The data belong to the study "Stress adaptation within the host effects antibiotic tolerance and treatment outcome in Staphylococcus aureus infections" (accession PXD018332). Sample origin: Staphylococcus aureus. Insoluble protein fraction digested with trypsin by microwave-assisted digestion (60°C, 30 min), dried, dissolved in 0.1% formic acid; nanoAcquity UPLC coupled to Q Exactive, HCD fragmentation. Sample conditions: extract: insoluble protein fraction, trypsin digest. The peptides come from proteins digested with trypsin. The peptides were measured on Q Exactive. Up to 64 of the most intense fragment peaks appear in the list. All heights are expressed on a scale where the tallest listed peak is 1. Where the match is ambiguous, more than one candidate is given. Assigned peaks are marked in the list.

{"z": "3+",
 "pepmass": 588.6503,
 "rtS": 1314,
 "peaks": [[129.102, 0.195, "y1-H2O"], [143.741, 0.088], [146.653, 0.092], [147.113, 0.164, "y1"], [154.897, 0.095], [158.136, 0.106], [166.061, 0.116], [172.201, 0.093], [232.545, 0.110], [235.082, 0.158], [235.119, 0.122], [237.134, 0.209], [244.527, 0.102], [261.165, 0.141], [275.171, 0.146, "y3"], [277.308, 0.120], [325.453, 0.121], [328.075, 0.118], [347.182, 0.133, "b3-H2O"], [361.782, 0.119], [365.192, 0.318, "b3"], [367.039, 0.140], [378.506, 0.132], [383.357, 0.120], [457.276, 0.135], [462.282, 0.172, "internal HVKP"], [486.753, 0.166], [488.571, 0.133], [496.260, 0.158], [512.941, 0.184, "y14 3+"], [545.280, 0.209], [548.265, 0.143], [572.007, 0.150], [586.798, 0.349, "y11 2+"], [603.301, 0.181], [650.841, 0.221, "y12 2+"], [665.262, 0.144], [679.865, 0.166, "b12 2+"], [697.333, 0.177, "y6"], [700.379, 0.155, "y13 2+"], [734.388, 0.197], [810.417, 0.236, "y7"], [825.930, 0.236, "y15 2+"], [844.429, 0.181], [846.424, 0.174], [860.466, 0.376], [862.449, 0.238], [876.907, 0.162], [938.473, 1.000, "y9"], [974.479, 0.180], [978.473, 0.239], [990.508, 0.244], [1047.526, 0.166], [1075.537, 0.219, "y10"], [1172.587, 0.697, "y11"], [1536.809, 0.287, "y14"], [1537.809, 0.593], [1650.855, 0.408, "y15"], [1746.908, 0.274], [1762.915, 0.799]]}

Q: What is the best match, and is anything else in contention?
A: INHVKPHGALYQMGAK
Conf.: near certain